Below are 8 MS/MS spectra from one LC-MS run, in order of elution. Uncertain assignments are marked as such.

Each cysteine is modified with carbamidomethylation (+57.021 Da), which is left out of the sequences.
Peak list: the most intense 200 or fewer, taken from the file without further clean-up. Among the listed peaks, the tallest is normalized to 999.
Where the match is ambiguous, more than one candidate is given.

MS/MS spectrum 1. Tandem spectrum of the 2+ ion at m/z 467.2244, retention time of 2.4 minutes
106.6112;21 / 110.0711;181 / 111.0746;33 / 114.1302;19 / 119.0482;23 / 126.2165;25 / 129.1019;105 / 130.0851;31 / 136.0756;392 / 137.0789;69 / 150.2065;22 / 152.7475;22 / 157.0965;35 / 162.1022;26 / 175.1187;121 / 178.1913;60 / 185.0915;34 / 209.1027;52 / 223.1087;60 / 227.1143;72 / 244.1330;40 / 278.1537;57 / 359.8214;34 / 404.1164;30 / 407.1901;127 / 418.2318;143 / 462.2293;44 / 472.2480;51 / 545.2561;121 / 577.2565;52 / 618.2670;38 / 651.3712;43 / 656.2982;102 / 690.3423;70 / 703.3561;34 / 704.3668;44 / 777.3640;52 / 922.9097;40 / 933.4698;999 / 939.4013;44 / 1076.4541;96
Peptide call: no reliable match
Neutral mass: 932.434 Da

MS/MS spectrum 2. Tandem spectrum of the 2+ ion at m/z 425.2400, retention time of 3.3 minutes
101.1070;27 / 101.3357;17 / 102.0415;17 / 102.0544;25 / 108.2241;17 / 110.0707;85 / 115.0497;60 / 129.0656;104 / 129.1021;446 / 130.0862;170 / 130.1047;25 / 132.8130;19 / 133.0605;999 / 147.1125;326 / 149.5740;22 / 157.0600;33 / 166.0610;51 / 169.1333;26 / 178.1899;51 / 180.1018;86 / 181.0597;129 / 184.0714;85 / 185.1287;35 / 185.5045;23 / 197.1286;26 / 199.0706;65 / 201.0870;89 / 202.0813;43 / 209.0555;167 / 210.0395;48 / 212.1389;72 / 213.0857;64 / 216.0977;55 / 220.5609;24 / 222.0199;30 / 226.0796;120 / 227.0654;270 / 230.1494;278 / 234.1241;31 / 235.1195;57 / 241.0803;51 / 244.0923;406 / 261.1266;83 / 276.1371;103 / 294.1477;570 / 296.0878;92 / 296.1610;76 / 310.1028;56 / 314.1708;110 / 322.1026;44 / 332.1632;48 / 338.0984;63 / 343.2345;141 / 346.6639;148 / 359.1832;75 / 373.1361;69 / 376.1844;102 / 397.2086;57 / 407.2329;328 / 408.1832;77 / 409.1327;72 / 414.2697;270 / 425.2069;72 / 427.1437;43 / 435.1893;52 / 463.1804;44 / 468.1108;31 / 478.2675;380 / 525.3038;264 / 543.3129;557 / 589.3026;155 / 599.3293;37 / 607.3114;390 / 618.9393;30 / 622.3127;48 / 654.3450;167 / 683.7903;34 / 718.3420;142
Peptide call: none found
Neutral mass: 848.465 Da

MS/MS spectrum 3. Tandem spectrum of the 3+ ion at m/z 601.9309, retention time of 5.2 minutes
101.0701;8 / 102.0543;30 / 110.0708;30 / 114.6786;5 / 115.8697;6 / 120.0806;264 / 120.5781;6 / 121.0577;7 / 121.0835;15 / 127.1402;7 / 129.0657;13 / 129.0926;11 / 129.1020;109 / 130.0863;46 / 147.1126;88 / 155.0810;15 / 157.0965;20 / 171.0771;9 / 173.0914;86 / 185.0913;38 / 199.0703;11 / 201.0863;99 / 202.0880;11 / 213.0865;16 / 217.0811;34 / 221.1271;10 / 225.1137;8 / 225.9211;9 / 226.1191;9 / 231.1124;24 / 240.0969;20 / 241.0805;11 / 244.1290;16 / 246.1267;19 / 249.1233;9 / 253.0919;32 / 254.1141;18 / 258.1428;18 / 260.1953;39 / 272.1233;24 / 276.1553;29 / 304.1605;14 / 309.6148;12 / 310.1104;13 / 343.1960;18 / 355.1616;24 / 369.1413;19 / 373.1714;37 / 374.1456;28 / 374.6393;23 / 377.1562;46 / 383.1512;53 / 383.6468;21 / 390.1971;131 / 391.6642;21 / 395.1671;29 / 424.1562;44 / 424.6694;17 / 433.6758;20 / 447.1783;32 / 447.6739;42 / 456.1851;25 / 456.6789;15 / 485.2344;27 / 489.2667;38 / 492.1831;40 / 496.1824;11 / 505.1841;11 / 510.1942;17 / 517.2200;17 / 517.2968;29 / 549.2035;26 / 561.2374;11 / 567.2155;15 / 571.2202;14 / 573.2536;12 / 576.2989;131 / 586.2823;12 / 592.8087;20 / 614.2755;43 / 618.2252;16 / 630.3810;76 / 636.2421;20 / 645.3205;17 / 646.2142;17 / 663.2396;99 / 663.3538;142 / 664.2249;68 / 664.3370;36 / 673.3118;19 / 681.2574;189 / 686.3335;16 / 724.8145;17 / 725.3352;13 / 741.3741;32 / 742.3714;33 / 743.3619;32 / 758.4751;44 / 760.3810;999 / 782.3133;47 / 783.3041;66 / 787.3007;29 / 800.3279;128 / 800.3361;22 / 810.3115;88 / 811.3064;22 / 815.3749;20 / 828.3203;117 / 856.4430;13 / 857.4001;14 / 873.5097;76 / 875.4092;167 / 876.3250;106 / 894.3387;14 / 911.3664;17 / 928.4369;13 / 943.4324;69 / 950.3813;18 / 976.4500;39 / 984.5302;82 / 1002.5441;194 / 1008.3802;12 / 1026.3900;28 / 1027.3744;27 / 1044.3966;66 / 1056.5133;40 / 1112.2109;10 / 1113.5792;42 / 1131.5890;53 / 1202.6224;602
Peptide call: not identified
Neutral mass: 1802.771 Da
Seems to contain ions of: AEEDKLEQIK, 2+, precursor 601.82. Ions: y1 147.11, b2 201.09, y2 260.20, y4 517.30, b5 573.25, y5 630.38, b6 686.33, y6 758.48, b7 815.37, y7 873.51, b8 943.43, y8 1002.54, y9 1131.59

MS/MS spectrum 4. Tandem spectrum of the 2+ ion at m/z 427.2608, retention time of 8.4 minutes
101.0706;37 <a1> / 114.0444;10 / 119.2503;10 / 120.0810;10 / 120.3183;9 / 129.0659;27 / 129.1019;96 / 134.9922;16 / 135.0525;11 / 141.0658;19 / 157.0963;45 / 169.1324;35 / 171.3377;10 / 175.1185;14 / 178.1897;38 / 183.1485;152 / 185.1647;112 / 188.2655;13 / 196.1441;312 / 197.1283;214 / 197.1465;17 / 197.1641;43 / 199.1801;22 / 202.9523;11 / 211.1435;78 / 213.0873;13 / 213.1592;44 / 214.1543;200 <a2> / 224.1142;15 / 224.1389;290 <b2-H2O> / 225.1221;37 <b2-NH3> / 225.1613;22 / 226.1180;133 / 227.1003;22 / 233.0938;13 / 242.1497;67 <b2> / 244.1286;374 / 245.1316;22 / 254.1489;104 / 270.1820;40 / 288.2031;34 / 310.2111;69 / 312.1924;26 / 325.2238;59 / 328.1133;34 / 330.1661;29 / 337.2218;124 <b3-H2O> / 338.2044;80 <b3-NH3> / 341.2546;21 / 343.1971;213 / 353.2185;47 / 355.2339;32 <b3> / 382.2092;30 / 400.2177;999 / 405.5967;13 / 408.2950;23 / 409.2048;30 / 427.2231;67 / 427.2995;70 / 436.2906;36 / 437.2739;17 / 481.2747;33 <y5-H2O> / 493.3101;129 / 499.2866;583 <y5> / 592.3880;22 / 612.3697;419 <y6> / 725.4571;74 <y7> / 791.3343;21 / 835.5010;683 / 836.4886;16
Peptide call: QILPKGTP (prob. 30%) or another sequence or form (prob. 70%)
Neutral mass: 852.507 Da

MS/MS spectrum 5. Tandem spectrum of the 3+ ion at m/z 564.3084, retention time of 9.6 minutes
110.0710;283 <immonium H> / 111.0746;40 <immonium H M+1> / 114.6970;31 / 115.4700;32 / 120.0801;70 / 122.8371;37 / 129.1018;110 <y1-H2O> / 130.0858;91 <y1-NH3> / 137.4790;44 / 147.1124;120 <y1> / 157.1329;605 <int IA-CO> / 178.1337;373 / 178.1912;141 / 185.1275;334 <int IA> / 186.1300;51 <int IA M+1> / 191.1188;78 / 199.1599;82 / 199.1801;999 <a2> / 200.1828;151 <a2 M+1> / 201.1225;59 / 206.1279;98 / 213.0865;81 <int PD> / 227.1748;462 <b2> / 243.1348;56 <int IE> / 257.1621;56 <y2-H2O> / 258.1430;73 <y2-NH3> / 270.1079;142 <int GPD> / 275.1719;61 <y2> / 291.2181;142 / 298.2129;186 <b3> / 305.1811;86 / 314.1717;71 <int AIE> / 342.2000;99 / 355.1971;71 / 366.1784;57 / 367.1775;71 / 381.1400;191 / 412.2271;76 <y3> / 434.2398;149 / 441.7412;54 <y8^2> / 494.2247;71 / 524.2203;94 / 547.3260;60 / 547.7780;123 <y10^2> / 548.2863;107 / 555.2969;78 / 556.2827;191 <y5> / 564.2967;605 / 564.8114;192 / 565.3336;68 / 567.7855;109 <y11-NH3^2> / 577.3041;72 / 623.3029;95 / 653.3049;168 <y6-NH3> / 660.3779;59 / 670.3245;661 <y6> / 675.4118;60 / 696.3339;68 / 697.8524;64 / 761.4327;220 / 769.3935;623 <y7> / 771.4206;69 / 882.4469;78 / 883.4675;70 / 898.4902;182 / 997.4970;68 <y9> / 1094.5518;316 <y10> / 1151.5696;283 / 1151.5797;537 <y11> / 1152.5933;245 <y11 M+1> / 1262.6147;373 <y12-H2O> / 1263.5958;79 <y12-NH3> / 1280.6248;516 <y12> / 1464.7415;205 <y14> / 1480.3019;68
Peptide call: IIAIEGPDLVNGSHQK (prob. 99%)
Molecular formula: C74H123N21O24
Theoretical neutral mass: 1689.9050 Da
Explained intensity: 65%
Bond coverage: 13 of 15
Neutral mass: 1689.903 Da

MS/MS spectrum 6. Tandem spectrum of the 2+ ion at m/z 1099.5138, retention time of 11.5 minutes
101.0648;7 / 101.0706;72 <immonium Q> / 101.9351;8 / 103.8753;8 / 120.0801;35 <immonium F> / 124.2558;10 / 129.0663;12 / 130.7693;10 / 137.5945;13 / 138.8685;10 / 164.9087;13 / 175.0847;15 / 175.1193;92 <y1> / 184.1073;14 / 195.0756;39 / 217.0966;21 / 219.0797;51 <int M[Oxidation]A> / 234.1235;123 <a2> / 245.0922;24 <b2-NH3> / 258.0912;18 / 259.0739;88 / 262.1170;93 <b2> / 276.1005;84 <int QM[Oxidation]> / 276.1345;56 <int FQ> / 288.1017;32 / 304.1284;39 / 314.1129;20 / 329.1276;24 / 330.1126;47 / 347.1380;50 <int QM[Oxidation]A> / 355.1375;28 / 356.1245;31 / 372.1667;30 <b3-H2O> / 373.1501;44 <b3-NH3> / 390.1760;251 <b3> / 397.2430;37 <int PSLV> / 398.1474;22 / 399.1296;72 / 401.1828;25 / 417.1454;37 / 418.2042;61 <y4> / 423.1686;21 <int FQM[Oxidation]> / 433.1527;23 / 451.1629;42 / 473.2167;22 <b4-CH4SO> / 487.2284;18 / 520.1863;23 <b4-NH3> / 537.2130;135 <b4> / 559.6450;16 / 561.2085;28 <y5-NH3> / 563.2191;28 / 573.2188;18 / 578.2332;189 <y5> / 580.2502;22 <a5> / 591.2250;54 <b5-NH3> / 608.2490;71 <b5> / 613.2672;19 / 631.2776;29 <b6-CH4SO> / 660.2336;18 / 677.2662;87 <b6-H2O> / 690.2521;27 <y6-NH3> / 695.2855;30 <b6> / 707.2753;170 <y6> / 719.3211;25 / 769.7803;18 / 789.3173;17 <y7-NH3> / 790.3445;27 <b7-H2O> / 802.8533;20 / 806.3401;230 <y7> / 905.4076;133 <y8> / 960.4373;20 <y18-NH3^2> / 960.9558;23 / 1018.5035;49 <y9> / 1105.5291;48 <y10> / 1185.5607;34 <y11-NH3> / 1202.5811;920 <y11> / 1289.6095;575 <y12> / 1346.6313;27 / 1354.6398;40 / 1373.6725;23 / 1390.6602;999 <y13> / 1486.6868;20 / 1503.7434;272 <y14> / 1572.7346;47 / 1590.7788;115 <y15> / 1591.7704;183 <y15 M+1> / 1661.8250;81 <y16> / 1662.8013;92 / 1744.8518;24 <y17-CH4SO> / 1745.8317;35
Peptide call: NFQM[Oxidation]ASITSPSLVVECGGER (prob. 99%)
Molecular formula: C91H148N26O33S2
Theoretical neutral mass: 2197.0144 Da
Explained intensity: 83%
Bond coverage: 16 of 19
Neutral mass: 2197.013 Da

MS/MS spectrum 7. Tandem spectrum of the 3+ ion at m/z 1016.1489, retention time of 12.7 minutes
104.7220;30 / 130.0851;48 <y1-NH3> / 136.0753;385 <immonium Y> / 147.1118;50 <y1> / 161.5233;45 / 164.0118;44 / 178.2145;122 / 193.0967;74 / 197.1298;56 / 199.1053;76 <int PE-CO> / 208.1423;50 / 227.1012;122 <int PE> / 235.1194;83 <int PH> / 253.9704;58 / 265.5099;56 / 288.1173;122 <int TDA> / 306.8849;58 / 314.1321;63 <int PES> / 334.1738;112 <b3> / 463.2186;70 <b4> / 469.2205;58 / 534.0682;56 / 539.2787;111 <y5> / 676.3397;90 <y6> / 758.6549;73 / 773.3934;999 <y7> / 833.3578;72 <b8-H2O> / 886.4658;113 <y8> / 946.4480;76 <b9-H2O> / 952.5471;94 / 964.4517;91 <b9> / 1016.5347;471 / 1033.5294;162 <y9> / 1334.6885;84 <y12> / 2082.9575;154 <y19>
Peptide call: LGYETTDALPESSTCSSTLFLPHYASAK (prob. 90%)
Molecular formula: C134H204N32O47S
Theoretical neutral mass: 3045.4277 Da
Explained intensity: 70%
Bond coverage: 10 of 27
Neutral mass: 3045.425 Da

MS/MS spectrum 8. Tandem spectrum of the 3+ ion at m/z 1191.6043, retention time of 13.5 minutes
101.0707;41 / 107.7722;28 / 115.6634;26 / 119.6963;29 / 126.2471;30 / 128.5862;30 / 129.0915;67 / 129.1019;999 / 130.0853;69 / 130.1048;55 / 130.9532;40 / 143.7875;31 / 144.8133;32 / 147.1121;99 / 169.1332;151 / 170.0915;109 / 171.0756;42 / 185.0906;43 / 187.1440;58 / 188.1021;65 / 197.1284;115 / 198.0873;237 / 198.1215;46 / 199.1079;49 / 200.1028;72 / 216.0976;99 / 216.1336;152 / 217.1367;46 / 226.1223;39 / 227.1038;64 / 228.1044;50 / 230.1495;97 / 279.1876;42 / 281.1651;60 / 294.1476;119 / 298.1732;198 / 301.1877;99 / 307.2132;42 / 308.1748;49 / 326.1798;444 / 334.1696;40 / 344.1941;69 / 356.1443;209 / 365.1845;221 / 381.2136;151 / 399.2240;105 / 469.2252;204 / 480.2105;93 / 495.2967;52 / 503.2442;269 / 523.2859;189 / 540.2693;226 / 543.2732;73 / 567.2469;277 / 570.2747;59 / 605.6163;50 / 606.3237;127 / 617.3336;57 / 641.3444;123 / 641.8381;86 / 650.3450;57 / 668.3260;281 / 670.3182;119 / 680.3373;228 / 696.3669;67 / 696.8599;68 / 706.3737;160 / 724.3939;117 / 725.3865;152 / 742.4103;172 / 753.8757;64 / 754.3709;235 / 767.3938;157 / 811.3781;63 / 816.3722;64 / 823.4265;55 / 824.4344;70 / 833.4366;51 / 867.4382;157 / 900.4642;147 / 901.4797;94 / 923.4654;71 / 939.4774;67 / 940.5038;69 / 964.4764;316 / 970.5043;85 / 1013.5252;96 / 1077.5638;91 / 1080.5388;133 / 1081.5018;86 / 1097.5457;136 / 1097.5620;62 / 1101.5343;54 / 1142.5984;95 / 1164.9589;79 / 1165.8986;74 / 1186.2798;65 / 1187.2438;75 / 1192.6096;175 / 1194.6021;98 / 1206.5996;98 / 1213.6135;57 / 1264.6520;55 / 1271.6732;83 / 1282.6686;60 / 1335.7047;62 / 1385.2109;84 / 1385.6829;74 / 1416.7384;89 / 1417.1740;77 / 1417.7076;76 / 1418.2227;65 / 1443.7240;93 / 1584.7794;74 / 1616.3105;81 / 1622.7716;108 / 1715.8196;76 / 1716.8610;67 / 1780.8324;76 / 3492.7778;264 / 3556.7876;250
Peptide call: no peptide assigned
Neutral mass: 3571.791 Da

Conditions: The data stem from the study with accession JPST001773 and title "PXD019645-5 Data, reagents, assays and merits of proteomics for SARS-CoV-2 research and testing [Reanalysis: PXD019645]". The digesting enzyme was trypsin. MS used: Orbitrap Fusion Lumos.